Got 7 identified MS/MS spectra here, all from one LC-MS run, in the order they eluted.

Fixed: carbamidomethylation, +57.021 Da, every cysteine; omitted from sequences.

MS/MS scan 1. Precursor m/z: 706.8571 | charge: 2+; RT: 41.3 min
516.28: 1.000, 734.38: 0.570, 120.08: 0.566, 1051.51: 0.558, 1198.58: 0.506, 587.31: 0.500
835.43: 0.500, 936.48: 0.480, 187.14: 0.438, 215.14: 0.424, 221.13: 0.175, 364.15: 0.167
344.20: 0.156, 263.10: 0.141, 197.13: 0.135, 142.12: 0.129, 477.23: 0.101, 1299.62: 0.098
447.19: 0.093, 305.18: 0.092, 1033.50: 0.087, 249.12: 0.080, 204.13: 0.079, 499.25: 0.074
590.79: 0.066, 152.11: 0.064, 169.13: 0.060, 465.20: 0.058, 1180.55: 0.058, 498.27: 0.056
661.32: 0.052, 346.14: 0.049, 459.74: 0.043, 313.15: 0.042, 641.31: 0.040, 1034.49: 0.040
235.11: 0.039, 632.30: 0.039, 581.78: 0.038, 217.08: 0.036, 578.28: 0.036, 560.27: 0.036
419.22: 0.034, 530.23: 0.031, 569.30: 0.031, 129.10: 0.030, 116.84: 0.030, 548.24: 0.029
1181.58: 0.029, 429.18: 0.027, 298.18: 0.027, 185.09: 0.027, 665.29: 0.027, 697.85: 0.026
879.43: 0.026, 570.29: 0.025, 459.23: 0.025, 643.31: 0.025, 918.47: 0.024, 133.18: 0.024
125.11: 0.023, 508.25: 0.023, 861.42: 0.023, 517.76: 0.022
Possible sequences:
1. LTFDTTFAPNTGK, probability 99%
Modified residues: none
Formula: C64H97N15O21
Monoisotopic mass: 1411.6983 Da
Share of listed intensity explained: 90%
Interpreted peaks:
516.28: 1.000 <y5>, 734.38: 0.570 <y7>, 120.08: 0.566 <immonium F>, 1051.51: 0.558 <y10>, 1198.58: 0.506 <y11>, 587.31: 0.500 <y6>
835.43: 0.500 <y8>, 936.48: 0.480 <y9>, 187.14: 0.438 <a2>, 215.14: 0.424 <b2>, 221.13: 0.175 <TF-CO internal>, 364.15: 0.167 <TFD internal>
344.20: 0.156 <b3-H2O>, 263.10: 0.141 <FD internal>, 197.13: 0.135 <b2-H2O>, 142.12: 0.129 <n/a>, 477.23: 0.101 <b4>, 1299.62: 0.098 <y12>
447.19: 0.093 <n/a>, 305.18: 0.092 <y3>, 1033.50: 0.087 <y10-H2O>, 249.12: 0.080 <TF internal>, 204.13: 0.079 <y2>, 499.25: 0.074 <y5-NH3>
590.79: 0.066 <y11-H2O^2>, 152.11: 0.064 <n/a>, 169.13: 0.060 <n/a>, 465.20: 0.058 <TFDT internal>, 1180.55: 0.058 <n/a>, 498.27: 0.056 <y5-H2O>
661.32: 0.052 <b6-H2O>, 346.14: 0.049 <TFD-H2O internal>, 459.74: 0.043 <y9-H2O^2>, 313.15: 0.042 <PNT internal>, 641.31: 0.040 <y12-H2O^2>, 1034.49: 0.040 <y10-NH3>
235.11: 0.039 <FD-CO internal>, 632.30: 0.039 <n/a>, 581.78: 0.038 <n/a>, 217.08: 0.036 <DT internal>, 578.28: 0.036 <b5>, 560.27: 0.036 <b5-H2O>
419.22: 0.034 <y4>, 530.23: 0.031 <n/a>, 569.30: 0.031 <y6-H2O>, 129.10: 0.030 <y1-H2O>, 116.84: 0.030 <n/a>, 548.24: 0.029 <n/a>
1181.58: 0.029 <n/a>, 429.18: 0.027 <n/a>, 298.18: 0.027 <n/a>, 185.09: 0.027 <n/a>, 665.29: 0.027 <n/a>, 697.85: 0.026 <prec-H2O^2>
879.43: 0.026 <b8-H2O>, 570.29: 0.025 <y6-NH3>, 459.23: 0.025 <b4-H2O>, 643.31: 0.025 <n/a>, 918.47: 0.024 <y9-H2O>, 133.18: 0.024 <n/a>
125.11: 0.023 <n/a>, 508.25: 0.023 <n/a>, 861.42: 0.023 <n/a>, 517.76: 0.022 <n/a>

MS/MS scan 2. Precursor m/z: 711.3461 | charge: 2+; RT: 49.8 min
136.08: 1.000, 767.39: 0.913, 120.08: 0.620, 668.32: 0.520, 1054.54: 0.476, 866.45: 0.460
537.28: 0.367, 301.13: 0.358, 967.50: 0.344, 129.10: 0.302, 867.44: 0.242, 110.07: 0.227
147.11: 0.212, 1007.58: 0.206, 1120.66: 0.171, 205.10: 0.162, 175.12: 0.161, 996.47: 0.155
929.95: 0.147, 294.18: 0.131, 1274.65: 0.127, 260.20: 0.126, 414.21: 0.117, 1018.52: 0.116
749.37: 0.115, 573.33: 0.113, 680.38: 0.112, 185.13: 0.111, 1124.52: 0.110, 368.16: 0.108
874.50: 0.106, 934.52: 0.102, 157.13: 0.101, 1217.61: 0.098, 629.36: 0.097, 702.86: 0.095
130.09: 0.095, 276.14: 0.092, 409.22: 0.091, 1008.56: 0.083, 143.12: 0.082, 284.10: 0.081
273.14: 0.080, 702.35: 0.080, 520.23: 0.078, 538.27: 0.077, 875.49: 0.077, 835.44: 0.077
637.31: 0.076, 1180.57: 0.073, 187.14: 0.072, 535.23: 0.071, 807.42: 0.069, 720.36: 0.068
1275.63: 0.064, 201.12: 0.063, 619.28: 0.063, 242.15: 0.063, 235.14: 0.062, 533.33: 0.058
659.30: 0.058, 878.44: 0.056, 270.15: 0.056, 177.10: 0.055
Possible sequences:
1. FGYSTVVMGASFR, probability 99%
Modified residues: none
Formula: C65H96N16O18S
Monoisotopic mass: 1420.6809 Da
Share of listed intensity explained: 50%
Interpreted peaks:
136.08: 1.000 <immonium Y>, 767.39: 0.913 <y7>, 120.08: 0.620 <immonium F>, 668.32: 0.520 <y6>, 1054.54: 0.476 <y10>, 866.45: 0.460 <y8>
537.28: 0.367 <y5>, 301.13: 0.358 <n/a>, 967.50: 0.344 <y9>, 129.10: 0.302 <n/a>, 867.44: 0.242 <n/a>, 110.07: 0.227 <n/a>
147.11: 0.212 <n/a>, 1007.58: 0.206 <n/a>, 1120.66: 0.171 <n/a>, 205.10: 0.162 <b2>, 175.12: 0.161 <y1>, 996.47: 0.155 <n/a>
929.95: 0.147 <n/a>, 294.18: 0.131 <n/a>, 1274.65: 0.127 <n/a>, 260.20: 0.126 <n/a>, 414.21: 0.117 <n/a>, 1018.52: 0.116 <n/a>
749.37: 0.115 <n/a>, 573.33: 0.113 <n/a>, 680.38: 0.112 <n/a>, 185.13: 0.111 <n/a>, 1124.52: 0.110 <n/a>, 368.16: 0.108 <b3>
874.50: 0.106 <n/a>, 934.52: 0.102 <n/a>, 157.13: 0.101 <n/a>, 1217.61: 0.098 <y11>, 629.36: 0.097 <n/a>, 702.86: 0.095 <n/a>
130.09: 0.095 <n/a>, 276.14: 0.092 <n/a>, 409.22: 0.091 <y3>, 1008.56: 0.083 <n/a>, 143.12: 0.082 <n/a>, 284.10: 0.081 <n/a>
273.14: 0.080 <n/a>, 702.35: 0.080 <n/a>, 520.23: 0.078 <n/a>, 538.27: 0.077 <n/a>, 875.49: 0.077 <n/a>, 835.44: 0.077 <n/a>
637.31: 0.076 <n/a>, 1180.57: 0.073 <n/a>, 187.14: 0.072 <n/a>, 535.23: 0.071 <n/a>, 807.42: 0.069 <n/a>, 720.36: 0.068 <n/a>
1275.63: 0.064 <n/a>, 201.12: 0.063 <TV internal>, 619.28: 0.063 <n/a>, 242.15: 0.063 <n/a>, 235.14: 0.062 <n/a>, 533.33: 0.058 <n/a>
659.30: 0.058 <n/a>, 878.44: 0.056 <n/a>, 270.15: 0.056 <n/a>, 177.10: 0.055 <a2>

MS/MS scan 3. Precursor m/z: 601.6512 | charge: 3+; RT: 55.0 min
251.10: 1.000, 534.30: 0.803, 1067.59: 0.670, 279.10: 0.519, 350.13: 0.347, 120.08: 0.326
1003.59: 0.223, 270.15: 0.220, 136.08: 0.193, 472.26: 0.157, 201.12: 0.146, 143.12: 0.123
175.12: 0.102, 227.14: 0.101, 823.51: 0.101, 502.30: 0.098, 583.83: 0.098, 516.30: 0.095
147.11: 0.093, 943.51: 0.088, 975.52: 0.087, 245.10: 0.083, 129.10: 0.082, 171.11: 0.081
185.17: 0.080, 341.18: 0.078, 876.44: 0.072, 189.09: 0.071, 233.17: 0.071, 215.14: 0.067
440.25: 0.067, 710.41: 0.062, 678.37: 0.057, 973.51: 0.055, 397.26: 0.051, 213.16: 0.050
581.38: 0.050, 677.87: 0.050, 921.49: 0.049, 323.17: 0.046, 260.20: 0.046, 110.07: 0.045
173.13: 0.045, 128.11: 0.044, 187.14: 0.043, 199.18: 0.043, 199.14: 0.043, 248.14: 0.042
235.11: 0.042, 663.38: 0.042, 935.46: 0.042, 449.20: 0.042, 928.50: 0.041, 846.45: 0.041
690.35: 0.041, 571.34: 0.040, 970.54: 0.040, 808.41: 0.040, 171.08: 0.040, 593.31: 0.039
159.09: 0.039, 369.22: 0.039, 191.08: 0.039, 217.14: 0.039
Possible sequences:
1. DYAVSTVPM[+15.9949]LEALHLK, probability 99%
Modified residues: oxidation on M9
Formula: C81H131N19O25S
Monoisotopic mass: 1801.9284 Da
Share of listed intensity explained: 68%
Interpreted peaks:
251.10: 1.000 <a2>, 534.30: 0.803 <y9^2>, 1067.59: 0.670 <y9>, 279.10: 0.519 <b2>, 350.13: 0.347 <b3>, 120.08: 0.326 <n/a>
1003.59: 0.223 <y9-CH4SO>, 270.15: 0.220 <n/a>, 136.08: 0.193 <immonium Y>, 472.26: 0.157 <n/a>, 201.12: 0.146 <TV internal>, 143.12: 0.123 <AV-CO internal>
175.12: 0.102 <n/a>, 227.14: 0.101 <n/a>, 823.51: 0.101 <y7>, 502.30: 0.098 <y9-CH4SO^2>, 583.83: 0.098 <y10^2>, 516.30: 0.095 <n/a>
147.11: 0.093 <y1>, 943.51: 0.088 <n/a>, 975.52: 0.087 <n/a>, 245.10: 0.083 <PM[+15.9949] internal>, 129.10: 0.082 <y1-H2O>, 171.11: 0.081 <AV internal>
185.17: 0.080 <n/a>, 341.18: 0.078 <n/a>, 876.44: 0.072 <n/a>, 189.09: 0.071 <ST internal>, 233.17: 0.071 <n/a>, 215.14: 0.067 <n/a>
440.25: 0.067 <n/a>, 710.41: 0.062 <y6>, 678.37: 0.057 <y12^2 13C>, 973.51: 0.055 <n/a>, 397.26: 0.051 <y3>, 213.16: 0.050 <n/a>
581.38: 0.050 <y5>, 677.87: 0.050 <y12^2>, 921.49: 0.049 <n/a>, 323.17: 0.046 <n/a>, 260.20: 0.046 <y2>, 110.07: 0.045 <immonium H>
173.13: 0.045 <TV-CO internal>, 128.11: 0.044 <n/a>, 187.14: 0.043 <n/a>, 199.18: 0.043 <n/a>, 199.14: 0.043 <n/a>, 248.14: 0.042 <n/a>
235.11: 0.042 <YA internal>, 663.38: 0.042 <n/a>, 935.46: 0.042 <n/a>, 449.20: 0.042 <b4>, 928.50: 0.041 <n/a>, 846.45: 0.041 <n/a>
690.35: 0.041 <n/a>, 571.34: 0.040 <n/a>, 970.54: 0.040 <y8>, 808.41: 0.040 <n/a>, 171.08: 0.040 <ST-H2O internal>, 593.31: 0.039 <n/a>
159.09: 0.039 <n/a>, 369.22: 0.039 <n/a>, 191.08: 0.039 <n/a>, 217.14: 0.039 <n/a>

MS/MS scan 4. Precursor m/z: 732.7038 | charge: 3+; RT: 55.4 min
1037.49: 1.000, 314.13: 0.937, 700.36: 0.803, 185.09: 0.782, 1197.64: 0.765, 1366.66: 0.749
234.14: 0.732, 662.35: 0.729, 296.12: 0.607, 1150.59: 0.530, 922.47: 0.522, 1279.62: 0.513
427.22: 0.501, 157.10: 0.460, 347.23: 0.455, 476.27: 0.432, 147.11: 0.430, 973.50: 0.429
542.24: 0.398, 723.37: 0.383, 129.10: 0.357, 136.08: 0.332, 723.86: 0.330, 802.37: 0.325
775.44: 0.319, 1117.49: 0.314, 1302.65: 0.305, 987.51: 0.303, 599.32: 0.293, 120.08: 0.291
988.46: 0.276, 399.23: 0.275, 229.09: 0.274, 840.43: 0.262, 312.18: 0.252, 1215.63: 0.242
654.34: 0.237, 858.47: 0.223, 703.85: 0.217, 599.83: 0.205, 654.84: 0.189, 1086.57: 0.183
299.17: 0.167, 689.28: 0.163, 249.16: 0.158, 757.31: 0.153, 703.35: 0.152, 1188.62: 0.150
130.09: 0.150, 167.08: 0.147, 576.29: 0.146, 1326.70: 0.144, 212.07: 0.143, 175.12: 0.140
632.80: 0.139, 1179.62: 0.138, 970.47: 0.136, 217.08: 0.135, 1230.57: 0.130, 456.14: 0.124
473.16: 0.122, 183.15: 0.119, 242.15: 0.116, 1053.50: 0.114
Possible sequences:
1. FVRGEAAVSEIDM[+15.9949]IWELSK, probability 99%
Modified residues: oxidation on M13
Formula: C98H154N24O31S
Monoisotopic mass: 2195.0933 Da
Share of listed intensity explained: 40%
Interpreted peaks:
1037.49: 1.000 <y8>, 314.13: 0.937 <n/a>, 700.36: 0.803 <n/a>, 185.09: 0.782 <n/a>, 1197.64: 0.765 <n/a>, 1366.66: 0.749 <y11>
234.14: 0.732 <y2>, 662.35: 0.729 <y5>, 296.12: 0.607 <n/a>, 1150.59: 0.530 <y9>, 922.47: 0.522 <y7>, 1279.62: 0.513 <y10>
427.22: 0.501 <n/a>, 157.10: 0.460 <n/a>, 347.23: 0.455 <y3>, 476.27: 0.432 <y4>, 147.11: 0.430 <y1>, 973.50: 0.429 <y8-CH4SO>
542.24: 0.398 <n/a>, 723.37: 0.383 <n/a>, 129.10: 0.357 <y1-H2O>, 136.08: 0.332 <n/a>, 723.86: 0.330 <n/a>, 802.37: 0.325 <n/a>
775.44: 0.319 <y6>, 1117.49: 0.314 <n/a>, 1302.65: 0.305 <y11-CH4SO>, 987.51: 0.303 <n/a>, 599.32: 0.293 <n/a>, 120.08: 0.291 <immonium F>
988.46: 0.276 <n/a>, 399.23: 0.275 <n/a>, 229.09: 0.274 <n/a>, 840.43: 0.262 <n/a>, 312.18: 0.252 <n/a>, 1215.63: 0.242 <y10-CH4SO>
654.34: 0.237 <n/a>, 858.47: 0.223 <y7-CH4SO>, 703.85: 0.217 <n/a>, 599.83: 0.205 <n/a>, 654.84: 0.189 <n/a>, 1086.57: 0.183 <n/a>
299.17: 0.167 <n/a>, 689.28: 0.163 <n/a>, 249.16: 0.158 <n/a>, 757.31: 0.153 <n/a>, 703.35: 0.152 <n/a>, 1188.62: 0.150 <n/a>
130.09: 0.150 <y1-NH3>, 167.08: 0.147 <n/a>, 576.29: 0.146 <n/a>, 1326.70: 0.144 <n/a>, 212.07: 0.143 <n/a>, 175.12: 0.140 <n/a>
632.80: 0.139 <n/a>, 1179.62: 0.138 <n/a>, 970.47: 0.136 <n/a>, 217.08: 0.135 <n/a>, 1230.57: 0.130 <n/a>, 456.14: 0.124 <n/a>
473.16: 0.122 <n/a>, 183.15: 0.119 <n/a>, 242.15: 0.116 <AAV internal>, 1053.50: 0.114 <n/a>
Apparently also in the isolation window: NNEDVNAIQPLFSVNIDHR/3 at m/z 732.37, with 175.12 is y1, 229.09 is b2, 312.18 is y2, 473.16 is b4, 757.31 is b7, 840.43 is y7, 987.51 is y8, 1197.64 is y10

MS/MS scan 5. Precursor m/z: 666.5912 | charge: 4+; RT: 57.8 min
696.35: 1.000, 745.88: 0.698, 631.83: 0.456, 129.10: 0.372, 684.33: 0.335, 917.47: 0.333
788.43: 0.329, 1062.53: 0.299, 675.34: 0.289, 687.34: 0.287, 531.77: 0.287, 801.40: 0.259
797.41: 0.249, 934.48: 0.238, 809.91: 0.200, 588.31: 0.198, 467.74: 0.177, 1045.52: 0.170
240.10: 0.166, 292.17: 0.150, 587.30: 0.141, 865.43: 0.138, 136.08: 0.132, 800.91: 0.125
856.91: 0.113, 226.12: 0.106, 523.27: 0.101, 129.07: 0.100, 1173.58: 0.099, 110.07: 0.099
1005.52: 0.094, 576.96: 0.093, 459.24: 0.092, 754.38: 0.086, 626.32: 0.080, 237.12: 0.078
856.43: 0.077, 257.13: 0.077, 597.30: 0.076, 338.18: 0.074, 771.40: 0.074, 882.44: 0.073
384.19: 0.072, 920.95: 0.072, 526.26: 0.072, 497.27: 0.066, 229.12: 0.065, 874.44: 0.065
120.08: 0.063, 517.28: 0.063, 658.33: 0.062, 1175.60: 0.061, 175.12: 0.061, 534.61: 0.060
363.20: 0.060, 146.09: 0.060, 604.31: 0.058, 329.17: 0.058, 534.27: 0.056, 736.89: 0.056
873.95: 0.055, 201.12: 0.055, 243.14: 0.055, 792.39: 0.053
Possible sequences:
1. KYPQSALEQQVESIGAHLSAYTSR, probability 99%
Modified residues: none
Formula: C116H183N33O39
Monoisotopic mass: 2662.3351 Da
Share of listed intensity explained: 80%
Interpreted peaks:
696.35: 1.000 <y13^2>, 745.88: 0.698 <y14^2>, 631.83: 0.456 <y12^2>, 129.10: 0.372 <n/a>, 684.33: 0.335 <y6>, 917.47: 0.333 <b8>
788.43: 0.329 <b7>, 1062.53: 0.299 <y10>, 675.34: 0.289 <b6>, 687.34: 0.287 <y19^3>, 531.77: 0.287 <y10^2>, 801.40: 0.259 <n/a>
797.41: 0.249 <y7>, 934.48: 0.238 <y8>, 809.91: 0.200 <y15^2>, 588.31: 0.198 <y11^2>, 467.74: 0.177 <y8^2>, 1045.52: 0.170 <b9>
240.10: 0.166 <n/a>, 292.17: 0.150 <b2>, 587.30: 0.141 <b10^2>, 865.43: 0.138 <n/a>, 136.08: 0.132 <immonium Y>, 800.91: 0.125 <y15-H2O^2>
856.91: 0.113 <n/a>, 226.12: 0.106 <PQ internal>, 523.27: 0.101 <b9^2>, 129.07: 0.100 <GA internal>, 1173.58: 0.099 <b10>, 110.07: 0.099 <immonium H>
1005.52: 0.094 <y9>, 576.96: 0.093 <n/a>, 459.24: 0.092 <b8^2>, 754.38: 0.086 <n/a>, 626.32: 0.080 <PQSALE internal>, 237.12: 0.078 <n/a>
856.43: 0.077 <b16-H2O^2>, 257.13: 0.077 <QQ internal>, 597.30: 0.076 <y5>, 338.18: 0.074 <b6^2>, 771.40: 0.074 <b7-NH3>, 882.44: 0.073 <n/a>
384.19: 0.072 <PQSA internal>, 920.95: 0.072 <n/a>, 526.26: 0.072 <y4>, 497.27: 0.066 <PQSAL internal>, 229.12: 0.065 <VE internal>, 874.44: 0.065 <n/a>
120.08: 0.063 <n/a>, 517.28: 0.063 <b4>, 658.33: 0.062 <n/a>, 1175.60: 0.061 <n/a>, 175.12: 0.061 <y1>, 534.61: 0.060 <n/a>
363.20: 0.060 <y3>, 146.09: 0.060 <n/a>, 604.31: 0.058 <b5>, 329.17: 0.058 <b6-H2O^2>, 534.27: 0.056 <n/a>, 736.89: 0.056 <n/a>
873.95: 0.055 <n/a>, 201.12: 0.055 <SI internal>, 243.14: 0.055 <LE internal>, 792.39: 0.053 <n/a>

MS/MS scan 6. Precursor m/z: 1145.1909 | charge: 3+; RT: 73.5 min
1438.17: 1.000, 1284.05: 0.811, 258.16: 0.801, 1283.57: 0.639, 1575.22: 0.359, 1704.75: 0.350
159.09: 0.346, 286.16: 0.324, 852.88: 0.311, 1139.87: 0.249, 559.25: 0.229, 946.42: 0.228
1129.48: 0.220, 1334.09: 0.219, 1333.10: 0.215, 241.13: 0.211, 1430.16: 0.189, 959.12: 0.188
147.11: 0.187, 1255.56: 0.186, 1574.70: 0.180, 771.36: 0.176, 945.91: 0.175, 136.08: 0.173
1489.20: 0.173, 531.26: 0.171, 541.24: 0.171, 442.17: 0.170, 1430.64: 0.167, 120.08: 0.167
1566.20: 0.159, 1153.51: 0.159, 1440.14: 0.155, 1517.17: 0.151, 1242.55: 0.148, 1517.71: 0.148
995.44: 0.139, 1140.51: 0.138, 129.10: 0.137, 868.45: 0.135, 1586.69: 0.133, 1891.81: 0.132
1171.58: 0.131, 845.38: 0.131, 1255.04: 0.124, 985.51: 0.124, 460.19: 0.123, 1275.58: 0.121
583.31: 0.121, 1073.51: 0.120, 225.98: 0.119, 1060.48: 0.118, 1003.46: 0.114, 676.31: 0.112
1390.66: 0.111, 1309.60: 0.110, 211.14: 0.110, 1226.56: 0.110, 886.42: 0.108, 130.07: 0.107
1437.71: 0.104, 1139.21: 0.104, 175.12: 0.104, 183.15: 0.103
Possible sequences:
1. WVDGTPLVGGFWEVGEPNNHINEDCGYMIK, probability 90%
Modified residues: only the fixed ones
Formula: C154H221N39O47S2
Monoisotopic mass: 3432.5543 Da
Share of listed intensity explained: 56%
Interpreted peaks:
1438.17: 1.000 <y25^2>, 1284.05: 0.811 <n/a>, 258.16: 0.801 <a2>, 1283.57: 0.639 <y22^2>, 1575.22: 0.359 <n/a>, 1704.75: 0.350 <y14>
159.09: 0.346 <immonium W>, 286.16: 0.324 <b2>, 852.88: 0.311 <y14^2>, 1139.87: 0.249 <n/a>, 559.25: 0.229 <b5>, 946.42: 0.228 <y16^2 13C>
1129.48: 0.220 <y9>, 1334.09: 0.219 <n/a>, 1333.10: 0.215 <y23^2>, 241.13: 0.211 <n/a>, 1430.16: 0.189 <n/a>, 959.12: 0.188 <n/a>
147.11: 0.187 <y1>, 1255.56: 0.186 <n/a>, 1574.70: 0.180 <y28^2>, 771.36: 0.176 <y6>, 945.91: 0.175 <y16^2>, 136.08: 0.173 <immonium Y>
1489.20: 0.173 <n/a>, 531.26: 0.171 <a5>, 541.24: 0.171 <b5-H2O>, 442.17: 0.170 <n/a>, 1430.64: 0.167 <n/a>, 120.08: 0.167 <immonium F>
1566.20: 0.159 <y28-NH3^2>, 1153.51: 0.159 <n/a>, 1440.14: 0.155 <n/a>, 1517.17: 0.151 <y27^2>, 1242.55: 0.148 <y10>, 1517.71: 0.148 <n/a>
995.44: 0.139 <y17^2>, 1140.51: 0.138 <n/a>, 129.10: 0.137 <y1-H2O>, 868.45: 0.135 <b8>, 1586.69: 0.133 <n/a>, 1891.81: 0.132 <n/a>
1171.58: 0.131 <n/a>, 845.38: 0.131 <n/a>, 1255.04: 0.124 <y21^2>, 985.51: 0.124 <n/a>, 460.19: 0.123 <n/a>, 1275.58: 0.121 <n/a>
583.31: 0.121 <n/a>, 1073.51: 0.120 <n/a>, 225.98: 0.119 <n/a>, 1060.48: 0.118 <n/a>, 1003.46: 0.114 <n/a>, 676.31: 0.112 <n/a>
1390.66: 0.111 <n/a>, 1309.60: 0.110 <n/a>, 211.14: 0.110 <PL internal>, 1226.56: 0.110 <y20^2>, 886.42: 0.108 <n/a>, 130.07: 0.107 <n/a>
1437.71: 0.104 <n/a>, 1139.21: 0.104 <prec-H2O^3>, 175.12: 0.104 <n/a>, 183.15: 0.103 <PL-CO internal>

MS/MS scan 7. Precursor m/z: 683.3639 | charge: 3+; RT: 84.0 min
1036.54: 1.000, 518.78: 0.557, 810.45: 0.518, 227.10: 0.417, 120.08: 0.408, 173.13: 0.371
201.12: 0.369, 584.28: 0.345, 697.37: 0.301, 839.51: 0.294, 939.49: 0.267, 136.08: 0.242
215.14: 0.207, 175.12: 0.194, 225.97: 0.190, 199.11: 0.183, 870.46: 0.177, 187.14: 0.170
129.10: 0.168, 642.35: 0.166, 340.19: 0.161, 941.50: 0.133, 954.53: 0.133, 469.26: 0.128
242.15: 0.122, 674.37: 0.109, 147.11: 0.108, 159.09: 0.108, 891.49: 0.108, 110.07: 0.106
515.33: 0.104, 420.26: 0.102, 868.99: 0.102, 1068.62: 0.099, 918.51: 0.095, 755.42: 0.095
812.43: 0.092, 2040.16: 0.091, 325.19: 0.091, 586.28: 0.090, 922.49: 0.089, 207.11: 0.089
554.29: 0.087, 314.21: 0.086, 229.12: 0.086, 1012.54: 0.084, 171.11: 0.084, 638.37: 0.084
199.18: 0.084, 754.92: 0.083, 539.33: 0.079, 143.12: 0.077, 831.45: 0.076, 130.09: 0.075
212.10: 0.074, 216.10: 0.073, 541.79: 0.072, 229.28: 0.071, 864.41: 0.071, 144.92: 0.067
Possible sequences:
1. TVIQAEIDAAPELIDFFR, probability 99%
Modified residues: none
Formula: C94H146N22O29
Monoisotopic mass: 2047.0626 Da
Share of listed intensity explained: 61%
Interpreted peaks:
1036.54: 1.000 <y8>, 518.78: 0.557 <y8^2>, 810.45: 0.518 <y6>, 227.10: 0.417 <PE internal>, 120.08: 0.408 <immonium F>, 173.13: 0.371 <a2>
201.12: 0.369 <b2>, 584.28: 0.345 <y4>, 697.37: 0.301 <y5>, 839.51: 0.294 <n/a>, 939.49: 0.267 <y7>, 136.08: 0.242 <n/a>
215.14: 0.207 <n/a>, 175.12: 0.194 <y1>, 225.97: 0.190 <n/a>, 199.11: 0.183 <PE-CO internal>, 870.46: 0.177 <b8>, 187.14: 0.170 <n/a>
129.10: 0.168 <n/a>, 642.35: 0.166 <b6>, 340.19: 0.161 <y5-H2O^2>, 941.50: 0.133 <b9>, 954.53: 0.133 <n/a>, 469.26: 0.128 <y3>
242.15: 0.122 <IQ internal>, 674.37: 0.109 <n/a>, 147.11: 0.108 <n/a>, 159.09: 0.108 <n/a>, 891.49: 0.108 <n/a>, 110.07: 0.106 <n/a>
515.33: 0.104 <n/a>, 420.26: 0.102 <n/a>, 868.99: 0.102 <n/a>, 1068.62: 0.099 <n/a>, 918.51: 0.095 <n/a>, 755.42: 0.095 <b7>
812.43: 0.092 <n/a>, 2040.16: 0.091 <n/a>, 325.19: 0.091 <n/a>, 586.28: 0.090 <n/a>, 922.49: 0.089 <n/a>, 207.11: 0.089 <n/a>
554.29: 0.087 <y9^2>, 314.21: 0.086 <b3>, 229.12: 0.086 <ID internal>, 1012.54: 0.084 <b10>, 171.11: 0.084 <n/a>, 638.37: 0.084 <n/a>
199.18: 0.084 <n/a>, 754.92: 0.083 <n/a>, 539.33: 0.079 <n/a>, 143.12: 0.077 <n/a>, 831.45: 0.076 <n/a>, 130.09: 0.075 <n/a>
212.10: 0.074 <n/a>, 216.10: 0.073 <n/a>, 541.79: 0.072 <n/a>, 229.28: 0.071 <n/a>, 864.41: 0.071 <n/a>, 144.92: 0.067 <n/a>

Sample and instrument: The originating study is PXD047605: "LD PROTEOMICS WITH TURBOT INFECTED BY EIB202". The sample is from Scophthalmus maximus. Recorded for this sample: material: liver lipid droplets; time: 48 hours post-injection; treatment: PBS injection (control). The protease used was trypsin. Instrument: Q Exactive HF (fragmentation by HCD).